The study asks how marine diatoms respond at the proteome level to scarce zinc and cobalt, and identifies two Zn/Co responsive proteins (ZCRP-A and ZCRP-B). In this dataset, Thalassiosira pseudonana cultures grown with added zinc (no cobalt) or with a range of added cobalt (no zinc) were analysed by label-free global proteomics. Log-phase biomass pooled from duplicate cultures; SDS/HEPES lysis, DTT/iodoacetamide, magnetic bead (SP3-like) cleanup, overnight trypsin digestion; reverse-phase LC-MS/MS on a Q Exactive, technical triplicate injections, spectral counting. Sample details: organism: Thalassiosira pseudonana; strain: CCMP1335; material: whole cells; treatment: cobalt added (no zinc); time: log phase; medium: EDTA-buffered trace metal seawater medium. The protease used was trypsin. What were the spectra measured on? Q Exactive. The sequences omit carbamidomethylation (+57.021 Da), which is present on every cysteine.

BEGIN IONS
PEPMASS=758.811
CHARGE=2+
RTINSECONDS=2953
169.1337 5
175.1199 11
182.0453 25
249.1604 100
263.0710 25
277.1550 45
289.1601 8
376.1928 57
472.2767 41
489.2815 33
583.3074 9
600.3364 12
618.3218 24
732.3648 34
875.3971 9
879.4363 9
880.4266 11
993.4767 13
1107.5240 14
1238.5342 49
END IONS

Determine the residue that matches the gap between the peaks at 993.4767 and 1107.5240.
The match is asparagine (N): gap 114.0473, residue mass 114.0429.

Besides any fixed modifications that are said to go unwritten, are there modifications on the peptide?
Reportable modification: yes; oxidation on M2 and oxidation on M3.

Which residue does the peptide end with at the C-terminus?
Arginine, written R.

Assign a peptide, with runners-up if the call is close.
1) DM(+15.99)M(+15.99)NNFNELSNR (near certain, 99%)

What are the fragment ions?
y1 175.1199
b2 263.0710
y2 289.1601
y3 376.1928
y4 489.2815
y5 618.3218
y6 732.3648
y7 879.4363
y8 993.4767
y9 1107.5240
Apparently also in the isolation window: YIAEYCDQPVEK [z=2] - b2 277.1550, y4 472.2767, y5 600.3364, y7 875.3971, y10 1238.5342